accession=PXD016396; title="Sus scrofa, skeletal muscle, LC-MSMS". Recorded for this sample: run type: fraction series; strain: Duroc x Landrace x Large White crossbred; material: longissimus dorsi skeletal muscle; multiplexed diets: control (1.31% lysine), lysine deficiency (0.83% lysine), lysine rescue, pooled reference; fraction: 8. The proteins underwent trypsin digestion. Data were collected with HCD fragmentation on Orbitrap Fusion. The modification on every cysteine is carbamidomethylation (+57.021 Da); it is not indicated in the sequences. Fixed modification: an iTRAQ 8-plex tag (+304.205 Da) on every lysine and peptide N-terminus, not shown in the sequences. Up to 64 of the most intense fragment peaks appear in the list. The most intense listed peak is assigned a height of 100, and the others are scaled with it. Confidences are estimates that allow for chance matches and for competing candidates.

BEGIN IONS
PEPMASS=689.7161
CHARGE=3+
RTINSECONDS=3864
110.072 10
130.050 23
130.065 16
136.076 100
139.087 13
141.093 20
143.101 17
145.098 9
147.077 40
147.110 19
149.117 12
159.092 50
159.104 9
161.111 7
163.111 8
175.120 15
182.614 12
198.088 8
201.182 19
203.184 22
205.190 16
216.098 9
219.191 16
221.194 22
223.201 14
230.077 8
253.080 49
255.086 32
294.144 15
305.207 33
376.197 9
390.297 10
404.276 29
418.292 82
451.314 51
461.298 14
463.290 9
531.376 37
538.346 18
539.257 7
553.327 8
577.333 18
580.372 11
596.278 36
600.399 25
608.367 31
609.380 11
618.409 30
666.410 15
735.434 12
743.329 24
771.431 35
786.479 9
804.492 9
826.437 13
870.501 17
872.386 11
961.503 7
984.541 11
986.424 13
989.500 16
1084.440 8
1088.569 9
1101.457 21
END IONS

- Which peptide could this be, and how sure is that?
  - TFLCYVIEAQSK	strong

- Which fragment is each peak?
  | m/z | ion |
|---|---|
| 451.314 | y1 +K |
| 538.346 | y2 +S |
| 553.327 | b2 +TF |
| 666.410 | b3 +L |
| 826.437 | b4 +C |
| 989.500 | b5 +Y |
| 1088.569 | b6 +V |
| 961.503 | a5 |
| 136.076 | imm(Y) |